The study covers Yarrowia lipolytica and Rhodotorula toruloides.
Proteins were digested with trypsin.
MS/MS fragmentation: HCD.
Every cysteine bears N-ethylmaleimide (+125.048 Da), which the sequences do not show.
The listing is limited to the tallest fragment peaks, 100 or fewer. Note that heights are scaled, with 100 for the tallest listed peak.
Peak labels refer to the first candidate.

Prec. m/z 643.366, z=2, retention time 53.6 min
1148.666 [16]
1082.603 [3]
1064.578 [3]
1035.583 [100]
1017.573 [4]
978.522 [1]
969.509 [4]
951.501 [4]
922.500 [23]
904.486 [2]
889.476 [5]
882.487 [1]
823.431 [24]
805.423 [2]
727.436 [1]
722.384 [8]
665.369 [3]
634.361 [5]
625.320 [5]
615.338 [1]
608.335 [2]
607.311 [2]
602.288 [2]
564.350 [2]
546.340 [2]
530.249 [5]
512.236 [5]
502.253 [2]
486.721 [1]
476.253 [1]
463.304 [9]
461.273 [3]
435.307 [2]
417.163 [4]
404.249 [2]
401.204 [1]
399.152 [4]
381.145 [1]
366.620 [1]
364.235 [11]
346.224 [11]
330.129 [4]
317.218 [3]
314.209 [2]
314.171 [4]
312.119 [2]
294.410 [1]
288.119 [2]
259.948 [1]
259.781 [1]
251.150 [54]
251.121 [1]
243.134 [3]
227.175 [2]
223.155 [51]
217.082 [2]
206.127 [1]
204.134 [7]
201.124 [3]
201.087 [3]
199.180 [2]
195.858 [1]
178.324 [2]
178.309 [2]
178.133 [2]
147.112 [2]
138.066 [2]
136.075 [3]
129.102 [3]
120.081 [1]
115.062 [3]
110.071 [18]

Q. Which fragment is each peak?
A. y1 147.112, y2 204.134, y3 317.218, y4 404.249, y5 461.273, y6 608.335, y7 665.369, y8 722.384, y9 823.431, y10 922.500, y11 1035.583, y12 1148.666, b2 251.150, b3 364.235, b4 463.304, b5 564.350, b9 882.487, b10 969.509, b11 1082.603, y1-H2O 129.102, y9-H2O 805.423, y10-H2O 904.486, y11-H2O 1017.573, b3-H2O 346.224, b5-H2O 546.340, b10-H2O 951.501, b10-H2O²⁺ 476.253, b11-H2O 1064.578, a2 223.155, a4 435.307, precursor-H2O²⁺ 634.361, int IL-CO 199.180, int VT 201.124, int IL 227.175, int LVT 314.209, Imm-H 110.071, Imm-F 120.081

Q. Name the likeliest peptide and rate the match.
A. HILVTGGFGSIGK (prob. 0.99)

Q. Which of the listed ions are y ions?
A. y1, y2, y3, y4, y5, y6, y7, y8, y9, y10, y11 and y12.